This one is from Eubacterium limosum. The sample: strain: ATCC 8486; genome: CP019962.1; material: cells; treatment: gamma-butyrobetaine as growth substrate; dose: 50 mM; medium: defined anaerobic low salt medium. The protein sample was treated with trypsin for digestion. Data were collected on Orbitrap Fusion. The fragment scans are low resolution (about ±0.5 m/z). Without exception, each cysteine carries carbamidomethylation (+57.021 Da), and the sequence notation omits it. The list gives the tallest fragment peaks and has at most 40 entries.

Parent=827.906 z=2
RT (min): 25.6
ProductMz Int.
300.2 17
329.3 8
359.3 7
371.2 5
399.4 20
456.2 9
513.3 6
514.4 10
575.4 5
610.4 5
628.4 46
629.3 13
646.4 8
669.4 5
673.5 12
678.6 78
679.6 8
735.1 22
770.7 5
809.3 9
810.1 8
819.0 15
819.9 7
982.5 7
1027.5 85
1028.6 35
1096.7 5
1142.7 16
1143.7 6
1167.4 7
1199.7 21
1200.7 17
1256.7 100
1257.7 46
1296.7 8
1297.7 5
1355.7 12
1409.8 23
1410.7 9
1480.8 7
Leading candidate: DALVGGDPQENAEIAR
ID confidence: near certain
Formula: C68H111N21O27
Calculated mass: 1653.7958 Da
Backbone bonds with an ion: 12 of 15
Order taken from the database: P8-E10, A12-E13
Fragment matches: {"359.3": "y3", "673.5": "y6", "1027.5": "y9", "514.4": "y9++", "1142.7": "y10", "1199.7": "y11", "1256.7": "y12", "1355.7": "y13", "678.6": "y13++", "735.1": "y14++", "770.7": "y15++", "300.2": "b3", "399.4": "b4", "456.2": "b5", "513.3": "b6", "628.4": "b7", "982.5": "b10", "1096.7": "b11", "1296.7": "b13", "1409.8": "b14", "1480.8": "b15", "669.4": "y13-H2O++", "610.4": "b7-H2O", "371.2": "a4", "819.0": "prec-H2O++", "629.3": "b7 13C", "1028.6": "y9 13C", "1143.7": "y10 13C", "1200.7": "y11 13C", "1257.7": "y12 13C", "1297.7": "b13 13C", "1410.7": "b14 13C"}